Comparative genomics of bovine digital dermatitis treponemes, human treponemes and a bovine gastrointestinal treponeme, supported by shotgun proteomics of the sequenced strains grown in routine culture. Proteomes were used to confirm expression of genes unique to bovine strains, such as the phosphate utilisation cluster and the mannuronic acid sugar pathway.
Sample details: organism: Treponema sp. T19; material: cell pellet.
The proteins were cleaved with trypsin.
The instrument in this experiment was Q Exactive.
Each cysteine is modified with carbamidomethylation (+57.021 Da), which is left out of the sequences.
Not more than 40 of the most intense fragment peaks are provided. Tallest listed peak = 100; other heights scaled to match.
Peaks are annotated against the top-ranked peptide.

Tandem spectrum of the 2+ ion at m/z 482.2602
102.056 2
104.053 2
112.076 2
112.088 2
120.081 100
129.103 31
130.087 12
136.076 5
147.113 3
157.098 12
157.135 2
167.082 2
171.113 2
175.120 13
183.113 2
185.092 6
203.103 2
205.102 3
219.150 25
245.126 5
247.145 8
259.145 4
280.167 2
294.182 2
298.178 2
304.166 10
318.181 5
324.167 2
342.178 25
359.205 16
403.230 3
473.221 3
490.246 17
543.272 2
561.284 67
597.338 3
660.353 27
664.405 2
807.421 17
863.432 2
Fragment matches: {"y1": 175.120, "y3": 359.205, "y4": 490.246, "y5": 561.284, "y6": 660.353, "y7": 807.421, "b2": 157.098, "b3": 304.166, "y2-NH3": 245.126, "y3-NH3": 342.178, "y4-NH3": 473.221, "y5-H2O": 543.272, "a2": 129.103, "internal-PS-H2O": 167.082, "internal-VA": 171.113, "internal-PS": 185.092, "internal-VF-CO": 219.150, "internal-VF": 247.145, "internal-FVA": 318.181, "imm M": 104.053, "imm R-NH3": 112.088, "imm F": 120.081}
Match: GVFVAMPSR - confident
Modified residues: none | Mass error: +5.3 ppm | Bonds covered: 6 of 8 | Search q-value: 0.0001 | Source protein: Putative septation protein SpoVG (spoVG, A0AA87TER2) | Location: 42-50 | Precursor neutral mass: 962.506 Da | Order not shown by the fragments: G1-V2, P7-S8